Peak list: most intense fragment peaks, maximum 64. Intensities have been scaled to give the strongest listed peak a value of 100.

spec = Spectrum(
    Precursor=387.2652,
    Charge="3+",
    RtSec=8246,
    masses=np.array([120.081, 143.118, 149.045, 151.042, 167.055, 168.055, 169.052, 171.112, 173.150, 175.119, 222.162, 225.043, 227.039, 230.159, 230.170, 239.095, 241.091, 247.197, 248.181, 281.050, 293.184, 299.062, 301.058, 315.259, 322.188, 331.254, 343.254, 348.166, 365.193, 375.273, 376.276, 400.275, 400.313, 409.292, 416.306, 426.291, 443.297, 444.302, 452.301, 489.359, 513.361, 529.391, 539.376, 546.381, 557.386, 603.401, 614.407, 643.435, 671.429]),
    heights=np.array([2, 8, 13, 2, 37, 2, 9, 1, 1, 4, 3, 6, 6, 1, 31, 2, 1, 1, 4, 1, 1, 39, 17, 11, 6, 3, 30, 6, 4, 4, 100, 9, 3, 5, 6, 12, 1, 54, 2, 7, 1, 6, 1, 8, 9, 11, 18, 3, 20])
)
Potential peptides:
1. (+229.16)-LTIGGIK(+229.16), probability 0.99
Monoisotopic mass: 1158.7742 Da
Precursor mass error: -0.4 ppm
Bond coverage: 6 of 6
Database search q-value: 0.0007
Source protein: Napsin-A (NAPSA, O96009)
Neutral mass: 1158.774 Da
Annotated peaks: 143.12: internal IG-CO | 171.11: internal IG | 230.17: cleaved tag | 315.26: a1 | 343.25: b1 | 376.28: y1 | 416.31: a2 | 426.29: b2-H2O | 444.30: b2 | 489.36: y2 | 529.39: a3 | 539.38: b3-H2O | 546.38: y3 | 557.39: b3 | 603.40: y4 | 614.41: b4 | 643.44: a5 | 671.43: b5

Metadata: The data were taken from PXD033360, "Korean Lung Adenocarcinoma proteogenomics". Sample: Homo sapiens. Recorded for this sample: material: lung tissue; clinical group: never-smoker lung adenocarcinoma without EGFR or ALK alteration; extract: tryptic peptides, high-pH reversed-phase fraction, global proteome; fraction: 3. Protease used: trypsin. MS/MS on Q Exactive, fragmentation by HCD.